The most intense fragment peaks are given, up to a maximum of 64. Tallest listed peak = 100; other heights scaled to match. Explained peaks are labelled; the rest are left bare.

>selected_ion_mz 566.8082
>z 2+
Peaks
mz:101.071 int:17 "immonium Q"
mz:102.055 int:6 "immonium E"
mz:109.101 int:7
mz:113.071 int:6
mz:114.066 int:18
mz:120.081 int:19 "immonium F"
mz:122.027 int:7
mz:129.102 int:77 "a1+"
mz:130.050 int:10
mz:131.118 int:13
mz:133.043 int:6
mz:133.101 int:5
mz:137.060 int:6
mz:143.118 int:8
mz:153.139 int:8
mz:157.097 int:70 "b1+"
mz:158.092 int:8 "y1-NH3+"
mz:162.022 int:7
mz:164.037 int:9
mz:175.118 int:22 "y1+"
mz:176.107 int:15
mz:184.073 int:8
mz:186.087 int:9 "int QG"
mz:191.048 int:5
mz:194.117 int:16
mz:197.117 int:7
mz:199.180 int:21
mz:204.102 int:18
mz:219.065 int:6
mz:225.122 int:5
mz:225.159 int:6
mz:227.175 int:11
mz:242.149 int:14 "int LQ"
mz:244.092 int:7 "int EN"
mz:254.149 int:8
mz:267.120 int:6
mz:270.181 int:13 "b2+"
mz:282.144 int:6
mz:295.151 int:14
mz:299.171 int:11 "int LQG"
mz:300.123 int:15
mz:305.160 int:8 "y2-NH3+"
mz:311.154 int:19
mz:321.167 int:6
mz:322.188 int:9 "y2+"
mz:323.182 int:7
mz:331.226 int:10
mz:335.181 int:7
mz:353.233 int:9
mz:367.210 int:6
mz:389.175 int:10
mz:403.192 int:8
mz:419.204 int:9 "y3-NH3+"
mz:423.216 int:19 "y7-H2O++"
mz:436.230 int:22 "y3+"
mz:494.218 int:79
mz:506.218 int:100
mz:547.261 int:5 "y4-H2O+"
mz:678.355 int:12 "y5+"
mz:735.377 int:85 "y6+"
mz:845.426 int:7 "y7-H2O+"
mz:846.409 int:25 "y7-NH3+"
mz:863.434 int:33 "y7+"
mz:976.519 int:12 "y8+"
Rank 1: (carb)-LLQGIENFR (probable)
PTMs: carbamylation on the N-terminus; Molecular formula: C50H81N15O15; Calculated monoisotopic mass: 1131.6037 Da; Matched intensity: 49%; Backbone bonds with an ion: 7 of 8; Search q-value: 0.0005; Precursor neutral mass: 1131.602 Da; Residues whose order the peaks leave open: I5-E6

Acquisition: The digestion used trypsin.